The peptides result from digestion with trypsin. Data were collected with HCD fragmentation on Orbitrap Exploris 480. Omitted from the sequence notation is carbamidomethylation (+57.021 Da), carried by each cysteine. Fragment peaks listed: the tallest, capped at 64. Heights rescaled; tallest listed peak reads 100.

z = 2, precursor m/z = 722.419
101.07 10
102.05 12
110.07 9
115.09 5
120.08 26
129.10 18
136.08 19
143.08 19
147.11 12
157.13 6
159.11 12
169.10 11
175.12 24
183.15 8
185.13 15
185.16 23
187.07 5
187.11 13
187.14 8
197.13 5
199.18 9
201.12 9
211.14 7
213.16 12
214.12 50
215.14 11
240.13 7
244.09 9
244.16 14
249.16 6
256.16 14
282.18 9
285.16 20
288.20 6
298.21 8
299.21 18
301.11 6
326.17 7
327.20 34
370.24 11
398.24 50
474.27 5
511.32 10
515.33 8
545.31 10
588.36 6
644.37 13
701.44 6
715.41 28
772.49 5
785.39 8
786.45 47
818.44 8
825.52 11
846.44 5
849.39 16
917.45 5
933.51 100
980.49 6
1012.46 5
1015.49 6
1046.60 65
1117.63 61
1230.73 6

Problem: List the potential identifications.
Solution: AAALAIFAAENILR [99%]

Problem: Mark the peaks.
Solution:
933.51	y8
1046.60	y9
1117.63	y10
214.12	b3
398.24	b5
786.45	y7
327.20	b4
715.41	y6
120.08	imm. F
175.12	y1
143.08	b2
299.21	a4
185.13	internal-AL
256.16	internal-AAL
644.37	y5
102.05	imm. E
370.24	a5
511.32	b6
244.09	internal-EN
298.21	internal-LAI
515.33	y4
157.13	internal-AL-CO
288.20	y2
115.09	a2

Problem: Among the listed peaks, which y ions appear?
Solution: y1, y2, y4, y5, y6, y7, y8, y9 and y10.

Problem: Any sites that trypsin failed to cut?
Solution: No site was missed.

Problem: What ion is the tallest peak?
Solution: Peak m/z 933.51 -> y8: the last 8 residues (FAAENILR), charge 1+.